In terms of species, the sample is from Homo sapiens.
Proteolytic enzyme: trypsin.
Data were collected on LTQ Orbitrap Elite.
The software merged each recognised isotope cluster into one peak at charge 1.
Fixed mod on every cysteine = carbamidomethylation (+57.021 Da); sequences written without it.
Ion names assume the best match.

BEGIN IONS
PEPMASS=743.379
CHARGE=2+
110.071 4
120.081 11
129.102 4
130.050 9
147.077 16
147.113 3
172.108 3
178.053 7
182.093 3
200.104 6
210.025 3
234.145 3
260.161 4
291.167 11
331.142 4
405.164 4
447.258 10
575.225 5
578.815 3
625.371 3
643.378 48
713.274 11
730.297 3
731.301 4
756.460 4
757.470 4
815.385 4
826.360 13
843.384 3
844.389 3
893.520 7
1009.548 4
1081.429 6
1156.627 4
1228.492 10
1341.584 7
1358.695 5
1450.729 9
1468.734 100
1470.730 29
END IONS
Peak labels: 110.071 (imm H); 120.081 (imm F); 129.102 (y1-H2O); 147.113 (y1); 172.108 (a2); 182.093 (b2-H2O); 200.104 (b2); 234.145 (y2); 291.167 (y3); 331.142 (b3); 447.258 (y5); 575.225 (b5-H2O); 625.371 (y7-H2O); 643.378 (y7); 713.274 (b6-NH3); 730.297 (b6); 756.460 (y8); 815.385 (a7); 826.360 (b7-NH3); 843.384 (b7); 893.520 (y9)
Top hit: QAMFDHIPVGVGSK
Estimated probability: 99%
Modifications: none; Chemical formula: C66H104N18O19S; Share of listed intensity explained: 41%; Taxon: Homo sapiens; Peptide ends: one end was not made by the enzyme; Residues the ladder does not order: Q1-A2, F4-D5, P8-V9, G10-V11